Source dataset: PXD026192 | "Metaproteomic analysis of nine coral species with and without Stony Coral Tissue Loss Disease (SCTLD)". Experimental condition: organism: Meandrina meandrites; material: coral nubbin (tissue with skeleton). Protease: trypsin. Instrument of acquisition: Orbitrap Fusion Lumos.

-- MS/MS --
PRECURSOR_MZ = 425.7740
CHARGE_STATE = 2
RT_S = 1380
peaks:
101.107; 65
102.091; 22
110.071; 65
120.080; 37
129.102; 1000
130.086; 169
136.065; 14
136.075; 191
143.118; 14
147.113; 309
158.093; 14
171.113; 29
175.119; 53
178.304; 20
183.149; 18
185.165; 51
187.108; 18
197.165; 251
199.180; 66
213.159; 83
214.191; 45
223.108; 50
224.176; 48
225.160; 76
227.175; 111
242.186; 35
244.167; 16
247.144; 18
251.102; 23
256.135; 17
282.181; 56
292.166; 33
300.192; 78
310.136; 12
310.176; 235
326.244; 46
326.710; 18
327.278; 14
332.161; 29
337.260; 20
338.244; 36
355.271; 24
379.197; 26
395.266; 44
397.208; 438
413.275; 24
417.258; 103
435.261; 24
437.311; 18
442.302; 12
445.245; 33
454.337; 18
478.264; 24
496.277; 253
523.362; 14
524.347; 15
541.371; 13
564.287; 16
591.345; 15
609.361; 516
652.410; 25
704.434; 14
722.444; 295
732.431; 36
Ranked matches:
#1 KLLSVYK (possible)
#2 KILSVYK (possible)
These differ only by I and L, which have the same mass.
Observed mass: 849.533 Da
Peak identities under the best match: 101.107 a1, 129.102 y1-H2O, 130.086 y1-NH3, 136.075 immonium Y, 147.113 y1, 187.108 int SV, 199.180 int LL-CO, 214.191 a2, 224.176 b2-H2O, 225.160 b2-NH3, 227.175 int LL, 242.186 b2, 282.181 int LSV-H2O, 292.166 y2-H2O, 300.192 int LSV, 310.176 y2, 327.278 a3, 337.260 b3-H2O, 338.244 b3-NH3, 355.271 b3, 413.275 int LLSV, 417.258 parent-NH3^2, 442.302 b4, 478.264 y4-H2O, 496.277 y4, 523.362 b5-H2O, 524.347 b5-NH3, 541.371 b5, 591.345 y5-H2O, 609.361 y5, 704.434 b6, 722.444 y6